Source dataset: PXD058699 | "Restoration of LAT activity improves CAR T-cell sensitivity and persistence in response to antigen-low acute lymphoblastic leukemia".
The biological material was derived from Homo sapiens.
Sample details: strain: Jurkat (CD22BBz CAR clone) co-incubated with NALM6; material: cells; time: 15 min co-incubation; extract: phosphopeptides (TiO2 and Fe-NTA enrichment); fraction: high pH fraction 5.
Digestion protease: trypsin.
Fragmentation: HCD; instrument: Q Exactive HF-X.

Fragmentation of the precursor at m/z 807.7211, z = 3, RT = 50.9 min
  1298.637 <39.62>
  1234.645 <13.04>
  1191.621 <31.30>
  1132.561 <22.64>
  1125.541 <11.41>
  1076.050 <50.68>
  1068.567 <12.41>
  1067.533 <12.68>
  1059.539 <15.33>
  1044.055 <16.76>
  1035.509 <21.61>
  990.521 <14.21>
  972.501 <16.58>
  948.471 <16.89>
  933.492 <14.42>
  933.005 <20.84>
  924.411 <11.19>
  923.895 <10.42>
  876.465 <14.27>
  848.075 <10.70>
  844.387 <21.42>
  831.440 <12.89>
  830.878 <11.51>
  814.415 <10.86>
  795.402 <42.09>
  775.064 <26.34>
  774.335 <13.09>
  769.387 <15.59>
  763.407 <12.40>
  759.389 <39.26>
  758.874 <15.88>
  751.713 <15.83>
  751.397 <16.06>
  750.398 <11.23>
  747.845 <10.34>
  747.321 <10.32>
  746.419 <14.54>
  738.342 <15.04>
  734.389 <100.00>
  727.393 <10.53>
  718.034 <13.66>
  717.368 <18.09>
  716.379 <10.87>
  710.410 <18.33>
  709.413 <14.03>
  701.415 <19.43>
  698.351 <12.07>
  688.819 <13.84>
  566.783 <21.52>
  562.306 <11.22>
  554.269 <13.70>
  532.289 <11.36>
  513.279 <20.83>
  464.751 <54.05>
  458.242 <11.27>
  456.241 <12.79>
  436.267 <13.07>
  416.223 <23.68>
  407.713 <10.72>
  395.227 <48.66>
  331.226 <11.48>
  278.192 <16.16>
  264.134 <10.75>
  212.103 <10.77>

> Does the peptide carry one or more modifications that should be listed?
Yes, it carries a heavy SILAC label on R7, phosphorylation on S12, oxidation on M21 and a SILAC label on K22.

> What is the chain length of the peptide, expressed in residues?
Length: 22 residues.

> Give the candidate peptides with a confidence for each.
ATGNDLR[Label:13C(6)]PPPPS[Phospho]PSSDLTHPM[Oxidation]K[Label:2H(4)] [confident]

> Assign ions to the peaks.
y3	395.227
y4	532.289
y6	746.419
y8	948.471
y9	1035.509
y10	1132.561
y10++	566.783
y15++	844.387
b7	734.389
b8	831.440
b8++	416.223
b9++	464.751
b10++	513.279
y3-CH4SO	331.226
y10-CH4SO	1068.567
y12-H3PO4	1298.637
y13-H3PO4++	698.351
y13-H2O++	738.342
y15-H3PO4++	795.402
y16-H3PO4++	876.465
y17-H3PO4++	933.005
y18-H3PO4++	990.521
y20-H3PO4++	1076.050
b3-H2O	212.103
b7-H2O	716.379
b7-NH3	717.368
b8-NH3	814.415
b8-NH3++	407.713
b9-NH3++	456.241
b12-H3PO4	1191.621
precursor-H3PO4+++	775.064

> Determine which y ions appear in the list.
y3, y4, y6, y8, y9, y10 and y15.

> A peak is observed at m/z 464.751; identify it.
That peak, m/z 464.751, is b9++: the first 9 residues (ATGNDLRPP), charge 2+.